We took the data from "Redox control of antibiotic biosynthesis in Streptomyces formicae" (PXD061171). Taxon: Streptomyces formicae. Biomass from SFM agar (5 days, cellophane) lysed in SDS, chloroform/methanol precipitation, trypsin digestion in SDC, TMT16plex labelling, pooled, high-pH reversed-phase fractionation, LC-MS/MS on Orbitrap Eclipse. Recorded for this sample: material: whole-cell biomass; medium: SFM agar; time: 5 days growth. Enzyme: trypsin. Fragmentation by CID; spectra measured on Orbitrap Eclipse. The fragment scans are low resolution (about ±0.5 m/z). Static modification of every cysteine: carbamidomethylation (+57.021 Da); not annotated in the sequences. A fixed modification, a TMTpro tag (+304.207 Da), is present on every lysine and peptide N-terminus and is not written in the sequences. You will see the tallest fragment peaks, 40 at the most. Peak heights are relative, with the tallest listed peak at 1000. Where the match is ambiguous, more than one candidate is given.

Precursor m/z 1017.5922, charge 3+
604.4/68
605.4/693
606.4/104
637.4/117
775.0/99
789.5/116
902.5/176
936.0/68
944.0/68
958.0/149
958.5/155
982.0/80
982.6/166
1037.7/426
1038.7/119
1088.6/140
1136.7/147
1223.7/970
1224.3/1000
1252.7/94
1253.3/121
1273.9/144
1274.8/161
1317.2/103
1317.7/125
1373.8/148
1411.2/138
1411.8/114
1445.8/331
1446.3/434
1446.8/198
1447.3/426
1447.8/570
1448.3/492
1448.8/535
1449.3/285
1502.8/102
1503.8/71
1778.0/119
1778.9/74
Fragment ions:
1224.3 → y16²⁺
1223.7 → b16²⁺
605.4 → y3
1037.7 → y4
902.5 → b6
1274.8 → b9
958.5 → b14²⁺
1373.8 → b10
1136.7 → y5
1273.9 → y6
1088.6 → b7
1778.0 → b13
1038.7 → y4 iso1
637.4 → y6²⁺
789.5 → b5
606.4 → y3 iso1
1317.2 → y18²⁺
1502.8 → b11
775.0 → y8²⁺
1252.7 → y17²⁺
982.0 → y12²⁺
1778.9 → b13 iso1
1503.8 → b11 iso1
604.4 → b3
Best candidate: LEGGQLWSVVEFQHVKPGK (very high)
Chemical formula: C123[13C]21H227N29[15N]6O36
Theoretical neutral mass: 3049.7535 Da
Error: +0.4 ppm
Share of listed intensity explained: 56%
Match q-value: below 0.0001
Taxon: Streptomyces formicae
Neutral mass: 3049.755 Da
Residues the ladder does not order: G4-Q5, S8-V9, F12-Q13, P17-K19